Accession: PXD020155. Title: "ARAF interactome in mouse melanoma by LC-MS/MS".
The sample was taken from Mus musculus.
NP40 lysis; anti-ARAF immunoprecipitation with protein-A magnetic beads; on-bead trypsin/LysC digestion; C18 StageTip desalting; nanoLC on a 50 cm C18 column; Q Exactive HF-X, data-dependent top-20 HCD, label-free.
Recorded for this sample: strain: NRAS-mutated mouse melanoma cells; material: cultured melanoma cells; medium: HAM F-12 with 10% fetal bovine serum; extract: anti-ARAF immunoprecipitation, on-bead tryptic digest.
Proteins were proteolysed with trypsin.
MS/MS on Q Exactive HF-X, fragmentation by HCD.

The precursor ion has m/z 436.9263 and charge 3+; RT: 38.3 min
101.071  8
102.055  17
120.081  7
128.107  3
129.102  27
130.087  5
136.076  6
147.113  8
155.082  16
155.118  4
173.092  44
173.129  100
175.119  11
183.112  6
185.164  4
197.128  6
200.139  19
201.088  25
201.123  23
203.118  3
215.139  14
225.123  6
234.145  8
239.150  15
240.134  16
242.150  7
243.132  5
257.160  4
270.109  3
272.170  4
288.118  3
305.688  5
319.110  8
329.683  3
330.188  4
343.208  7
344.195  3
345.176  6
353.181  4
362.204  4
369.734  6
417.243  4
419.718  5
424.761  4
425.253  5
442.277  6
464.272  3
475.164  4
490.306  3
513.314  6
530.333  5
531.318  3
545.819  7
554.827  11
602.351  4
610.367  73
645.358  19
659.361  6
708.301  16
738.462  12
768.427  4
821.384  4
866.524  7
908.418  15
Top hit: SLEIQKPAVAPR, confident, 99%
Modifications: none | Share of listed intensity explained: 50% | Cleavages seen: 10 of 11 | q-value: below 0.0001 | Source protein: Protein PRRC2A (Prrc2a, Q7TSC1) | Neutral mass: 1307.757 Da | Stretches of unproven order: S1-L2
Ion assignments:
101.071  8 "imm(Q)"
102.055  17 "imm(E)"
120.081  7 "?"
128.107  3 "?"
129.102  27 "?"
130.087  5 "?"
136.076  6 "?"
147.113  8 "?"
155.082  16 "?"
155.118  4 "?"
173.092  44 "?"
173.129  100 "a2"
175.119  11 "y1"
183.112  6 "b2-H2O"
185.164  4 "?"
197.128  6 "?"
200.139  19 "?"
201.088  25 "?"
201.123  23 "b2"
203.118  3 "?"
215.139  14 "internal-LE-CO"
225.123  6 "internal-LE-H2O"
234.145  8 "?"
239.150  15 "?"
240.134  16 "?"
242.150  7 "internal-IQ"
243.132  5 "internal-LE"
257.160  4 "y5^2"
270.109  3 "?"
272.170  4 "y2"
288.118  3 "?"
305.688  5 "y6^2"
319.110  8 "?"
329.683  3 "?"
330.188  4 "?"
343.208  7 "y3"
344.195  3 "?"
345.176  6 "?"
353.181  4 "?"
362.204  4 "?"
369.734  6 "y7^2"
417.243  4 "?"
419.718  5 "?"
424.761  4 "?"
425.253  5 "y4-NH3"
442.277  6 "y4"
464.272  3 "?"
475.164  4 "?"
490.306  3 "y9^2"
513.314  6 "y5"
530.333  5 "?"
531.318  3 "?"
545.819  7 "y10-H2O^2"
554.827  11 "y10^2"
602.351  4 "?"
610.367  73 "y6"
645.358  19 "?"
659.361  6 "?"
708.301  16 "?"
738.462  12 "y7"
768.427  4 "?"
821.384  4 "?"
866.524  7 "y8"
908.418  15 "?"